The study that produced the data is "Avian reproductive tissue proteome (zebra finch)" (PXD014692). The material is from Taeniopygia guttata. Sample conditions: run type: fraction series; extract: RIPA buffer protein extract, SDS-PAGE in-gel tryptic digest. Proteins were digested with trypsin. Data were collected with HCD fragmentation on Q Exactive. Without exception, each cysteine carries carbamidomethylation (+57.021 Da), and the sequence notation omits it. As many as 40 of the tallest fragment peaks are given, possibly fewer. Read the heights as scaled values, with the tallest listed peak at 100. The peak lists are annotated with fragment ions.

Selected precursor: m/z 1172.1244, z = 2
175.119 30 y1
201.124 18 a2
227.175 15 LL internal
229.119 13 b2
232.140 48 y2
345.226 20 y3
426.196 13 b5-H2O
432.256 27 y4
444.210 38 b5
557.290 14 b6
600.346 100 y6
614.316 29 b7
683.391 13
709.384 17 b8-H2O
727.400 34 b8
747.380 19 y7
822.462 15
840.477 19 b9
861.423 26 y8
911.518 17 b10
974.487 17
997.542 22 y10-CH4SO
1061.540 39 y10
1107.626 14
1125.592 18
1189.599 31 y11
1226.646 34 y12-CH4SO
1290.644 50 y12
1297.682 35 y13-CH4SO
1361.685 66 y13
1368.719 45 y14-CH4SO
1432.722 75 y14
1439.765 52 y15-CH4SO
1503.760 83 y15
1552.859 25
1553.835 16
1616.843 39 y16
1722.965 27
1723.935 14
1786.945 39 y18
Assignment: DLSAGIGLLAAATQSLNM(+15.99)PASLGR - 0.99
Cleavages seen: 18 of 23
Protein match: Matrin-3 (MATR3, A0A674H7W2)
Species: Taeniopygia guttata
Observed mass: 2342.234 Da
Residues whose order the peaks leave open: D1-L2, S3-G5, S15-L16, P19-A20